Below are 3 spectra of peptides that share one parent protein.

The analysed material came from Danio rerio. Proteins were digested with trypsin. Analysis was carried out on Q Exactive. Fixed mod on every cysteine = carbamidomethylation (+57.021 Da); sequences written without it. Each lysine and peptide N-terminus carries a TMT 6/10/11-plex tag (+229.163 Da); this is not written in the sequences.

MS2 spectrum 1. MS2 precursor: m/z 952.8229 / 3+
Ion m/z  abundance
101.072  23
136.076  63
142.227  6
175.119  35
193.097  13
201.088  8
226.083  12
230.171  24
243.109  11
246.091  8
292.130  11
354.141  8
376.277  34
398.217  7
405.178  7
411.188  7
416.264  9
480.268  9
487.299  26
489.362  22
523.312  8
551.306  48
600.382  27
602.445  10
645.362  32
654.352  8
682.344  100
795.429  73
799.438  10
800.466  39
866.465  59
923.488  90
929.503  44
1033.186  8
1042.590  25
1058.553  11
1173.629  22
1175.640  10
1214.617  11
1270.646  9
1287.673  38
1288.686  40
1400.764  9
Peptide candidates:
- YSAMLAGYQNQINMLEAELAQLR (99%)
Peak annotations: 175.119 y1, 416.264 y3, 487.299 y4, 600.382 y5, 800.466 y7, 929.503 y8, 1042.590 y9, 1173.629 y10, 1287.673 y11, 1400.764 y12, 480.268 b2, 551.306 b3, 682.344 b4, 795.429 b5, 866.465 b6, 923.488 b7, 1214.617 b9, 1270.646 y11-NH3, 523.312 a3, 654.352 a4, 201.088 int. EA, 243.109 int. QN, 246.091 int. NM, 292.130 int. YQ, 101.072 imm(Q), 136.076 imm(Y), 230.171 whole tag, 1288.686 y11 13C

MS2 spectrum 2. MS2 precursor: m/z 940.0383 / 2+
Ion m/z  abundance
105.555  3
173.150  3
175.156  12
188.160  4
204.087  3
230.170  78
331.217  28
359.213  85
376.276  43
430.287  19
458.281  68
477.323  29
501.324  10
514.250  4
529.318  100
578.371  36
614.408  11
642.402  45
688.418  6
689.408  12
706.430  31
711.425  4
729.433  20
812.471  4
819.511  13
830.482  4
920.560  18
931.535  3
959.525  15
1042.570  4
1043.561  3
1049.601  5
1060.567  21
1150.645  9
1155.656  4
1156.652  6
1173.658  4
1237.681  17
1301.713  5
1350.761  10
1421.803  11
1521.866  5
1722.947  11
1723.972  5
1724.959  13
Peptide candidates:
- EVAISTETIQTTK (99%)
Peak annotations: 376.276 y1, 477.323 y2, 578.371 y3, 706.430 y4, 819.511 y5, 920.560 y6, 1049.601 y7, 1150.645 y8, 1237.681 y9, 1350.761 y10, 1421.803 y11, 359.213 b1, 458.281 b2, 529.318 b3, 642.402 b4, 729.433 b5, 830.482 b6, 959.525 b7, 1060.567 b8, 1173.658 b9, 1301.713 b10, 688.418 y4-H2O, 689.408 y4-NH3, 711.425 b5-H2O, 812.471 b6-H2O, 1042.570 b8-H2O, 331.217 a1, 430.287 a2, 501.324 a3, 614.408 a4, 931.535 precursor-NH3^2+, 230.170 whole tag

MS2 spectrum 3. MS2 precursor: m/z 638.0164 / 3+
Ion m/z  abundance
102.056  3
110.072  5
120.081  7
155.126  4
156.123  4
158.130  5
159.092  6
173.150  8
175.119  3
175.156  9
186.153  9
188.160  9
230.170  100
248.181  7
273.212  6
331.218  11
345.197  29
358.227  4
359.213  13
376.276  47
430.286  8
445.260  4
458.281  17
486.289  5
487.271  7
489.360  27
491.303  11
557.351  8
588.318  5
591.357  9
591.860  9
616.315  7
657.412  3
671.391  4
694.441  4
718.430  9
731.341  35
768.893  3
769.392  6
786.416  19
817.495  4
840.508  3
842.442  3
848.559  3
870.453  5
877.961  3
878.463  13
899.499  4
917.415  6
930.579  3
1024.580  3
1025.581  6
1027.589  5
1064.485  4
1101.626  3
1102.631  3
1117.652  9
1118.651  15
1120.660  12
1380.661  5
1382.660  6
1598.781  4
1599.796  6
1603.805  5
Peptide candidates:
- EQEDWFKDK (99%)
Peak annotations: 376.276 y1, 491.303 y2, 848.559 y3, 591.357 y5^2+, 359.213 b1, 487.271 b2, 616.315 b3, 731.341 b4, 917.415 b5, 1064.485 b6, 768.893 b8^2+, 331.218 a1, 588.318 a3, 102.056 imm(E), 120.081 imm(F), 159.092 imm(W), 230.170 whole tag, 591.860 y5^2+ 13C, 769.392 b8^2+ 13C
Apparently also in the isolation window: DLVNDLK [z=2] - 458.281 b2, 489.360 y2, 557.351 b3, 671.391 b4, 718.430 y4, 786.416 b5, 817.495 y5, 899.499 b6, 930.579 y6

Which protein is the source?
Keratin 94 (krt94, Q05AL9).

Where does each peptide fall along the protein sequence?
EQEDWFKDK (282-290), EVAISTETIQTTK (297-309), YSAMLAGYQNQINMLEAELAQLR (347-369).

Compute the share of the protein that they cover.
Out of 431 residues, 45; that is 10%.